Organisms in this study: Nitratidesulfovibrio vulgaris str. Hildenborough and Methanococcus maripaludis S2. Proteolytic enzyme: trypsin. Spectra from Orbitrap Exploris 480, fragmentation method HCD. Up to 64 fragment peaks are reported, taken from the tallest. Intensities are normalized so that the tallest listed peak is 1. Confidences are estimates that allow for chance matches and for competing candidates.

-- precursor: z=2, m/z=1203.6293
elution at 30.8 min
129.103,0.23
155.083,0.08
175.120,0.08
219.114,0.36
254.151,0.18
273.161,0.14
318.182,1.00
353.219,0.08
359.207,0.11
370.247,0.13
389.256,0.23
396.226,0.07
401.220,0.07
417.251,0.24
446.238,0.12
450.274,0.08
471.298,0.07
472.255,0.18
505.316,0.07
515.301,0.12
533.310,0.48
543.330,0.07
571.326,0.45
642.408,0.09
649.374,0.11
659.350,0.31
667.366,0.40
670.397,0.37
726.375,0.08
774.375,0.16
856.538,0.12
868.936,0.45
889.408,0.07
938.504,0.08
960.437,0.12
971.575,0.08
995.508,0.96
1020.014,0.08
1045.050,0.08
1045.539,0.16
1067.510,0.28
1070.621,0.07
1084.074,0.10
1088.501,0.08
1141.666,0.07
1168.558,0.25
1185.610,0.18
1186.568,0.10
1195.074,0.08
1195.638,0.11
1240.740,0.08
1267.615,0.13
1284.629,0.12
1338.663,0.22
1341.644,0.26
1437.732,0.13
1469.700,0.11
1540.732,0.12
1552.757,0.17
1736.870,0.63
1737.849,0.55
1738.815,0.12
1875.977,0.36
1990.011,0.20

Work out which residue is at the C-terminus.
It is arginine (R).

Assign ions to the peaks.
175.12 y1, 359.21 y3, 446.24 y4, 659.35 y7, 774.38 y8, 889.41 y9, 960.44 y10, 1088.50 y11, 1284.63 y13, 1341.64 y14, 1469.70 y15, 1540.73 y16, 1736.87 y18, 868.94 y18²⁺, 1990.01 y21, 995.51 y21²⁺, 1045.05 y22²⁺, 219.11 b2, 318.18 b3, 417.25 b4, 571.33 b6, 670.40 b7, 1267.62 y13-NH3, 389.26 a4, 543.33 a6, 155.08 int(PG), 254.15 int(VPG), 353.22 int(VVPG), 396.23 int(PVAQ), 450.27 int(PGVPV)

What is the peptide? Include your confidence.
FAVVPGVPVAQGPVQADDGGVSPSR (99%)
Likely co-fragmented peptide: AGIKYPLIDVAVTPMGNGAGHAVR (2+), giving 370.25 b4, 533.31 b5, 667.37 y7, 856.54 b8, 1141.67 b11, 1240.74 b12